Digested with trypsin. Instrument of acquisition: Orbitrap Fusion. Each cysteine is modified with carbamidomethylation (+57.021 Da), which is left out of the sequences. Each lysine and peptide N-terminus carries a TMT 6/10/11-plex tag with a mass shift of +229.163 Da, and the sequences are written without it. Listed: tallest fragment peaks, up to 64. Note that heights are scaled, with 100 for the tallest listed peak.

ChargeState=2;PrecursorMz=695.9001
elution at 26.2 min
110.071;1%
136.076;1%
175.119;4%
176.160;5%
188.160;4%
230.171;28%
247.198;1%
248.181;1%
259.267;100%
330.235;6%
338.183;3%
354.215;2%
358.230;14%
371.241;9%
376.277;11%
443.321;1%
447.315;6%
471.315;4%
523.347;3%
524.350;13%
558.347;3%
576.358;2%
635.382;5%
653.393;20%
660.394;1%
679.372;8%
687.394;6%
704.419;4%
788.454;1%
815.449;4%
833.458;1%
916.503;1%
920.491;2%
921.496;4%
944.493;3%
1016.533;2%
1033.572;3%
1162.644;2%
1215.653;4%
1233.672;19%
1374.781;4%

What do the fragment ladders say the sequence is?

Precursor (2+) at m/z 695.9001: neutral mass 1389.786 Da.

y ions, from the C-terminus, starting at water plus a proton (19.018):
y1 376.277: +357.259 = K(+229.16)
y2 447.315: +71.038 = A
y3 576.358: +129.043 = E
y4 704.419: +128.061 = Q
y5 833.458: +129.039 = E
y6 920.491: +87.033 = S
y7 1033.572: +113.081 = L/I
Final y -> MH+: 357.22 = Q with the terminal +229.16

With a proton (1.007) as the starting point, the b ladder from the N-terminus reads:
b1 358.230: +357.223 = Q with the terminal +229.16
b2 471.315: +113.085 = L/I
b3 558.347: +87.032 = S
b4 687.394: +129.047 = E
b5 815.449: +128.055 = Q
b6 944.493: +129.044 = E
MH+ less water exceeds the last b ion by 428.29, corresponding to a gap that may be A + K(+229.16) (this step gives no order)

It matches QISEQEAK, which is 1389.787 Da by calculation. Note that the steps do not separate L from I.

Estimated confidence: confident
What each peak is:
  230.171 cleaved tag
  358.230 b1+
  376.277 y1+
  330.235 a1+
  447.315 y2+
  687.394 b4+
  471.315 b2+
  815.449 b5+
  704.419 y4+
  944.493 b6+
  558.347 b3+
  1033.572 y7+
  576.358 y3+
  920.491 y6+
  443.321 a2+
  916.503 a6+
  833.458 y5+